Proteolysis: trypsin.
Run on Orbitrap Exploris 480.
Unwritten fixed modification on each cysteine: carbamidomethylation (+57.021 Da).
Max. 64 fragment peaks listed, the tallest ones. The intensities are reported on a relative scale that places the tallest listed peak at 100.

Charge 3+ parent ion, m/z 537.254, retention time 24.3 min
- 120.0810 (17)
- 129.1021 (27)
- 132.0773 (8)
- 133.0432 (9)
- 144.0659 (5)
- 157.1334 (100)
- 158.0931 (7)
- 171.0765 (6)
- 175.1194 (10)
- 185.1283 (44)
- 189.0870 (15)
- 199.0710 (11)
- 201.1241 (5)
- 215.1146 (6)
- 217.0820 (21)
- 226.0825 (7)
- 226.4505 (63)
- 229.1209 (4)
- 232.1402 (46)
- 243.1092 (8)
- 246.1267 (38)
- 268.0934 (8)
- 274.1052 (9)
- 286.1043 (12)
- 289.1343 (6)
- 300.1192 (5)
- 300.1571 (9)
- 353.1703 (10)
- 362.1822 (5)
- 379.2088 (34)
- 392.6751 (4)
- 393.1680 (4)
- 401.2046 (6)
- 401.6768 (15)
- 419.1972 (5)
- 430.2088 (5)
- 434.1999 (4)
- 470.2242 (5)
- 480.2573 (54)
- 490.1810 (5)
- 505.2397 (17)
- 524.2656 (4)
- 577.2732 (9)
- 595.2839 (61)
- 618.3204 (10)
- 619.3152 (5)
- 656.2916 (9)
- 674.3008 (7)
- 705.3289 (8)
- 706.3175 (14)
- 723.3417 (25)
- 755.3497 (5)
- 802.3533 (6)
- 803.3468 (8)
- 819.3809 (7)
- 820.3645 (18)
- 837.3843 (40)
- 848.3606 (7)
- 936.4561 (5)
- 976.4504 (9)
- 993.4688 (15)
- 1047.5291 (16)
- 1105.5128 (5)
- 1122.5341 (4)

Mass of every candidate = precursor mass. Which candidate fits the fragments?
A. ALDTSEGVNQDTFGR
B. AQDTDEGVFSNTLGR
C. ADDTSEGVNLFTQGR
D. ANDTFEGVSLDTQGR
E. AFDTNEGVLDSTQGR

Select A (ALDTSEGVNQDTFGR). The matched b and y ions number 15 for A, 2 for B, 3 for C, 2 for D and 2 for E.

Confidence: 99%
Peak labels:
| m/z | ion |
|---|---|
| 175.1194 | y_1 +R |
| 232.1402 | y_2 +G |
| 379.2088 | y_3 +F |
| 480.2573 | y_4 +T |
| 595.2839 | y_5 +D |
| 723.3417 | y_6 +Q |
| 837.3843 | y_7 +N |
| 419.1972 | y_7^2 |
| 936.4561 | y_8 +V |
| 993.4688 | y_9 +G |
| 1122.5341 | y_10 +E |
| 185.1283 | b_2 +AL |
| 300.1571 | b_3 +D |
| 401.2046 | b_4 +T |
| 674.3008 | b_7 +SEG |
| 158.0931 | y_1-NH3 |
| 215.1146 | y_2-NH3 |
| 362.1822 | y_3-NH3 |
| 577.2732 | y_5-H2O |
| 705.3289 | y_6-H2O |
| 706.3175 | y_6-NH3 |
| 353.1703 | y_6-H2O^2 |
| 819.3809 | y_7-H2O |
| 820.3645 | y_7-NH3 |
| 976.4504 | y_9-NH3 |
| 470.2242 | b_5-H2O |
| 656.2916 | b_7-H2O |
| 755.3497 | b_8-H2O |
| 157.1334 | a_2 |
| 171.0765 | internal TS-H2O |
| 189.0870 | internal TS |
| 199.0710 | internal DT-H2O |
| 201.1241 | internal LD-CO |
| 217.0820 | internal DT |
| 229.1209 | internal LD |
| 243.1092 | internal NQ |
| 274.1052 | internal SEG |
| 120.0810 | immonium F |